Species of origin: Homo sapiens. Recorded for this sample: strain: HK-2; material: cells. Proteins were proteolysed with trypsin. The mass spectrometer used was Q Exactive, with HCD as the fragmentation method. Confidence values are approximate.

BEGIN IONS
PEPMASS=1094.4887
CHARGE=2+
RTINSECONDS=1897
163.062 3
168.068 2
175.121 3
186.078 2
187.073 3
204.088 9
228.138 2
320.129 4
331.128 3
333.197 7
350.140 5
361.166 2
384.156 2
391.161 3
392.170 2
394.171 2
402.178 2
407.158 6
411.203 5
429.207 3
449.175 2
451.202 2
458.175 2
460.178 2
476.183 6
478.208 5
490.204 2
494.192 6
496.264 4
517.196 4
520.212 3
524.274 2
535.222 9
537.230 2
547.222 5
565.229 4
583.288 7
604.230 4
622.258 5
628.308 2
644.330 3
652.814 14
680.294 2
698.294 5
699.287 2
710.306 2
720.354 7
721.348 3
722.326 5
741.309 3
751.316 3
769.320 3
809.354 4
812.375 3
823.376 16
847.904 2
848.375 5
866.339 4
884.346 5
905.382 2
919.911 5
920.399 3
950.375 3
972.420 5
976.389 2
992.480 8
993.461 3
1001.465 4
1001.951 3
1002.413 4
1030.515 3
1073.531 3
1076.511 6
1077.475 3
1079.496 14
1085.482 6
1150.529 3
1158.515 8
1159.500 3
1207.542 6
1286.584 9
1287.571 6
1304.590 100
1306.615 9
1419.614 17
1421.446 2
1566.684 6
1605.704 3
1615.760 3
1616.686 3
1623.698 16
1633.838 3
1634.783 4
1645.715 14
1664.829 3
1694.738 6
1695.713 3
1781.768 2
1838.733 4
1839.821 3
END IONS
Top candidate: DAYGSAGFDPGASGSQHSYWK 99%
Modifications: none; Formula: C97H130N26O33; Matched intensity: 57%; Backbone bonds with an ion: 15 of 20; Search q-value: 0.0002; Protein's organism: Homo sapiens; Order not fixed by the main ion series: D1-A2, S13-Q16, W20-K21
Marked peaks: 1304.590 is y12 | 1419.614 is y13 | 1623.698 is y15 | 1079.496 is y9 | 652.814 is y12++ | 1286.584 is y12-H2O | 720.354 is y5 | 333.197 is y2 | 583.288 is y4 | 1566.684 is y14 | 1207.542 is y11 | 407.158 is b4 | 476.183 is b5-H2O | 1694.738 is y16 | 494.192 is b5 | 1085.482 is parent-H2O++ | 1287.571 is y12-NH3 | 547.222 is b6-H2O | 884.346 is b9 | 622.258 is b7 | 350.140 is b3 | 919.911 is y18++ | 565.229 is b6 | 1838.733 is b19-NH3 | 866.339 is b9-H2O | 496.264 is y3 | 604.230 is b7-H2O | 391.161 is internal-AGFD | 1150.529 is y10 | 751.316 is b8-H2O | 1605.704 is y15-H2O | 187.073 is b2 | 769.320 is b8 | 812.375 is y15++ | 1781.768 is y17 | 710.306 is y13++ | 537.230 is a6